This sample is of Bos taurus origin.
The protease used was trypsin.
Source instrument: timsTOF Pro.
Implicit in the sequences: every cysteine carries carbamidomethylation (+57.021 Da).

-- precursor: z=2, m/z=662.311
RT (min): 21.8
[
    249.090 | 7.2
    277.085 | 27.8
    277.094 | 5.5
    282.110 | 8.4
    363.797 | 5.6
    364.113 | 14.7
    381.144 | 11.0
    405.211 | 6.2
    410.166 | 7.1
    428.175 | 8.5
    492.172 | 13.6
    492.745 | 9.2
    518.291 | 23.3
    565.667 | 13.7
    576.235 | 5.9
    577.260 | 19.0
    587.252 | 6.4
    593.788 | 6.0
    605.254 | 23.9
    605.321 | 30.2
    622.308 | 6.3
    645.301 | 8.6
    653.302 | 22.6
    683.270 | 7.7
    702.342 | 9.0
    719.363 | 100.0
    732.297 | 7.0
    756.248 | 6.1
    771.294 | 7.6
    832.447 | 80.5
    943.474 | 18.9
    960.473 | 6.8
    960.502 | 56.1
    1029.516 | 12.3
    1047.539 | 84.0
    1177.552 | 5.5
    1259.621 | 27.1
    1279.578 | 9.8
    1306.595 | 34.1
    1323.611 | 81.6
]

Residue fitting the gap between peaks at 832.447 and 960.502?
Taking the difference yields 128.055, in agreement with glutamine (Q), residue mass 128.059.

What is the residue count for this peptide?
It has 11 residues.

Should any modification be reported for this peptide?
Yes, it has oxidation on M1.

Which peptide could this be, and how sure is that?
M[+15.9949]ESQINSLETR
Est. probability: 0.99

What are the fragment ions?
405.211 (y3), 518.291 (y4), 605.321 (y5), 719.363 (y6), 832.447 (y7), 960.502 (y8), 1047.539 (y9), 277.085 (b2), 364.113 (b3), 492.172 (b4), 605.254 (b5), 702.342 (y6-NH3), 943.474 (y8-NH3), 1029.516 (y9-H2O), 428.175 (b4-CH4SO), 587.252 (b5-H2O), 249.090 (a2), 577.260 (a5), 653.302 (p-H2O^2+), 1323.611 (p)

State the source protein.
Transposase (Q1L836), residues 49 to 59 (shared; other genes: 12).

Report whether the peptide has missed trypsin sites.
No.